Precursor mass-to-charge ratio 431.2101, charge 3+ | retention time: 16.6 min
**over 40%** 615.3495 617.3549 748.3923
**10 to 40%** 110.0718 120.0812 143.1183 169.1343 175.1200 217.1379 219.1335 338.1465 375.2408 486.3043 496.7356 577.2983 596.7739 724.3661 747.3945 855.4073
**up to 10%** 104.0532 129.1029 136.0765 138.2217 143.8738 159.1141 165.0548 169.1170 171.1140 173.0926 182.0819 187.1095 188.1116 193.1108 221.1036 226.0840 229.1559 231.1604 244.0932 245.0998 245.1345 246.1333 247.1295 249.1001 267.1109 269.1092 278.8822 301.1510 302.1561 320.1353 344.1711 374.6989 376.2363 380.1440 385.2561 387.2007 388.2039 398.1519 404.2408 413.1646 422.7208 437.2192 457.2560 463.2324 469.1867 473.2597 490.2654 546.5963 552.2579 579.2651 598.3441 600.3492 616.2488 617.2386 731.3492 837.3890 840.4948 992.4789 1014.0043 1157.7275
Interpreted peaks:
ion	m/z
imm(M)	104.0532
imm(H)	110.0718
imm(F)	120.0812
a2+	143.1183
b2+	171.1140
y1+	175.1200
internal-AEH-H2O	320.1353
internal-AEH	338.1465
y3+	375.2408
internal-EHM-H2O	380.1440
internal-EHM	398.1519
b4+	437.2192
internal-AEHM	469.1867
y4+	490.2654
y8++	496.7356
y9-H2O++	552.2579
y5+	577.2983
y10++	596.7739
y6+	724.3661
y7-H2O+	837.3890
y7+	855.4073
y8+	992.4789
Candidate: VAEHMFSDTVR (99%)
Formula: C55H86N16O18S
Theoretical neutral mass: 1290.6027 Da
Mass error: +4.5 ppm
Neutral mass: 1290.608 Da
Termini: one end was not made by the enzyme
Order not shown by the fragments: T9-V10

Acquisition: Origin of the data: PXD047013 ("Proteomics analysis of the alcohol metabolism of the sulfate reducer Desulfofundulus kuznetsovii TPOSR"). Sample source (organism): Desulfofundulus sp. TPOSR. Conditions of this sample: strain: TPOSR (DSM 110707); genome: GCF_011393055.1; material: cells; time: mid-exponential phase. enzyme=trypsin. Fragmentation was carried out by HCD, with Orbitrap Exploris 480 as the instrument.